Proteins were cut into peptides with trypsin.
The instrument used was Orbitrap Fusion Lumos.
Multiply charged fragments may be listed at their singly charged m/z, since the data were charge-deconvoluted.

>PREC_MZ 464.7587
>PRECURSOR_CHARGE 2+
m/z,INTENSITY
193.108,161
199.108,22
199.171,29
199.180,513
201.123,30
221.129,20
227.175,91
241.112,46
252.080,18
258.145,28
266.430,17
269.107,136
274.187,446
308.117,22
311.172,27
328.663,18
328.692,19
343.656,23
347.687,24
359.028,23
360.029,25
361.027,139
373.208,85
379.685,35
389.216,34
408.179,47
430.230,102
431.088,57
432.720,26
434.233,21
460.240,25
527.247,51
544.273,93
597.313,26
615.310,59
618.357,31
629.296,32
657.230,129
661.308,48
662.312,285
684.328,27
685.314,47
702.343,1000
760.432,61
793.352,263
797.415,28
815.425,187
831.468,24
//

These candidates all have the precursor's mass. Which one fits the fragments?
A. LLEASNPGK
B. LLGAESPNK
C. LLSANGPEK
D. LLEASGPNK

Answer: C

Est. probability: 99%
Marked peaks: {"y3": 373.208, "y4": 430.230, "y5": 544.273, "y6": 615.310, "y7": 702.343, "y8": 815.425, "b2": 227.175, "y2-H2O": 258.145, "y5-NH3": 527.247, "y7-H2O": 684.328, "y7-NH3": 685.314, "y8-H2O": 797.415, "a2": 199.180, "int(LS)": 201.123}